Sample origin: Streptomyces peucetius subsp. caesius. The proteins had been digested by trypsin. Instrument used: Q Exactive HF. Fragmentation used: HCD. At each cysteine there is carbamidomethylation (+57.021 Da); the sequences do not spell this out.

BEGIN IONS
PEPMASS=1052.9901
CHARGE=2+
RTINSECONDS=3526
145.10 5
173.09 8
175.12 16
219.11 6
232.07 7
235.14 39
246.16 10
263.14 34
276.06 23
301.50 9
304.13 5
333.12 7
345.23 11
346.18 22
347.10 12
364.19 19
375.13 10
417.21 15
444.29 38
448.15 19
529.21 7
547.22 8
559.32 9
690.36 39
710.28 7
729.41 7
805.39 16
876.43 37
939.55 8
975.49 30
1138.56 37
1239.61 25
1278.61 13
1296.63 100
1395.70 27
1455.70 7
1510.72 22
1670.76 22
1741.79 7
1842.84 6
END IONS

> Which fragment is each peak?
145.10 -> int TA-CO, 173.09 -> int TA, 175.12 -> y1, 232.07 -> int AC, 235.14 -> a2, 246.16 -> y2, 263.14 -> b2, 276.06 -> int CD, 333.12 -> int TAC, 345.23 -> y3, 346.18 -> b3-H2O, 347.10 -> int ACD, 364.19 -> b3, 375.13 -> int CDV, 417.21 -> b4-H2O, 444.29 -> y4, 448.15 -> int TACD, 559.32 -> y5, 690.36 -> y6, 710.28 -> b6, 805.39 -> y7, 876.43 -> y8, 975.49 -> y9, 1138.56 -> y10, 1239.61 -> y11, 1278.61 -> y12-H2O, 1296.63 -> y12, 1395.70 -> y13, 1510.72 -> y14, 1670.76 -> y15, 1741.79 -> y16, 1842.84 -> y17

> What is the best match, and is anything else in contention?
YVTACDVGTYVADMDVVAR - 99%